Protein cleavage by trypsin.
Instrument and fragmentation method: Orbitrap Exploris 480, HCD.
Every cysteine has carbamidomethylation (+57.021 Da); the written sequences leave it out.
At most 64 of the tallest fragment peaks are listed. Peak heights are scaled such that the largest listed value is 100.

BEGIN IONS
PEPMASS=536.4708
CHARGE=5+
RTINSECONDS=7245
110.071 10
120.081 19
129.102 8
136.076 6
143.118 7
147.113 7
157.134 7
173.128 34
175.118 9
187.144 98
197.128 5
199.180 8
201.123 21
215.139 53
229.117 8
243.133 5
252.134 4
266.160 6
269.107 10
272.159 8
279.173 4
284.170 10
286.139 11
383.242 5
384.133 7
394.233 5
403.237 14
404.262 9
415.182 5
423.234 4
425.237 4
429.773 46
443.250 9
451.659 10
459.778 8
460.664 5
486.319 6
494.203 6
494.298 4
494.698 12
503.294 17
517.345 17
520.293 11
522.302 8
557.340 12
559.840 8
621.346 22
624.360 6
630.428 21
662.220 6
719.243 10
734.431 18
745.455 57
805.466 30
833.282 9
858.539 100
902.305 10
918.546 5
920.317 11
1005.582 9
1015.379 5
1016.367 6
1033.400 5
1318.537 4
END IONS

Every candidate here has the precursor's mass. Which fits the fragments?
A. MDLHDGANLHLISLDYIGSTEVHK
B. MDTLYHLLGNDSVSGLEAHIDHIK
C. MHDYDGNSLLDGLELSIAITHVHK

Which one? C, MHDYDGNSLLDGLELSIAITHVHK. Counting the matched b and y ions gives 3 for A, 1 for B and 23 for C.

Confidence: 0.99
Peaks accounted for:
110.071 → immonium H
129.102 → y1-H2O
136.076 → immonium Y
147.113 → y1
266.160 → y2-H2O
269.107 → b2
272.159 → internal SIA
284.170 → y2
286.139 → internal LDG
383.242 → y3
384.133 → b3
394.233 → y7-H2O++
403.237 → y7++
415.182 → internal DGLE
423.234 → internal AITH
443.250 → internal LELS
451.659 → b8-H2O++
459.778 → y8++
460.664 → b8++
503.294 → y9++
520.293 → y4
559.840 → y10++
621.346 → y5
624.360 → y11++
662.220 → b5
719.243 → b6
734.431 → y6
805.466 → y7
833.282 → b7
902.305 → b8-H2O
918.546 → y8
920.317 → b8
1005.582 → y9
1015.379 → b9-H2O
1016.367 → b9-NH3
1033.400 → b9
1318.537 → b12